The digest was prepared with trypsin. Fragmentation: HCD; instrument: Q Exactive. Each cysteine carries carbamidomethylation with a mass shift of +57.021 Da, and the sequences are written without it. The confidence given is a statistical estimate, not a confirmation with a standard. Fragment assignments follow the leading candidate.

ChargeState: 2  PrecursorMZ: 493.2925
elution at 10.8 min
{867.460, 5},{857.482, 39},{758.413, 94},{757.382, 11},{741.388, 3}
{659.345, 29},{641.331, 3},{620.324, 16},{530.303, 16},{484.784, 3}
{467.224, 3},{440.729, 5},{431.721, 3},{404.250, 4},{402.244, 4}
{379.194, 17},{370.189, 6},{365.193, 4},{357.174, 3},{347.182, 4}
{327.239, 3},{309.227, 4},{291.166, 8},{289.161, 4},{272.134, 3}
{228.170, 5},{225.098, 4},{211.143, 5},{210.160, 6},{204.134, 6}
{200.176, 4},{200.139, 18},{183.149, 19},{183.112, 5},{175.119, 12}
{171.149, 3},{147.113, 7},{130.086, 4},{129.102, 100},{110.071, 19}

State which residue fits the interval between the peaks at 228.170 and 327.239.
The interval measures 99.069 and matches valine (V), residue mass 99.068.

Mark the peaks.
175.12 y1+
289.16 y2+
402.24 y3+
530.30 y4+
659.35 y5+
758.41 y6+
857.48 y7+
228.17 b2+
327.24 b3+
272.13 y2-NH3+
641.33 y5-H2O+
741.39 y6-NH3+
210.16 b2-H2O+
211.14 b2-NH3+
309.23 b3-H2O+
200.18 a2+
484.78 prec-NH3++
357.17 int VEQ

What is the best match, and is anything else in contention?
KVVEQINR
Probability correct: 0.99

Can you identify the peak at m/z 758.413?
The peak at m/z 758.413 comes from y6+, that is, the last 6 residues (VEQINR), charge 1+.

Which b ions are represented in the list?
b2 and b3.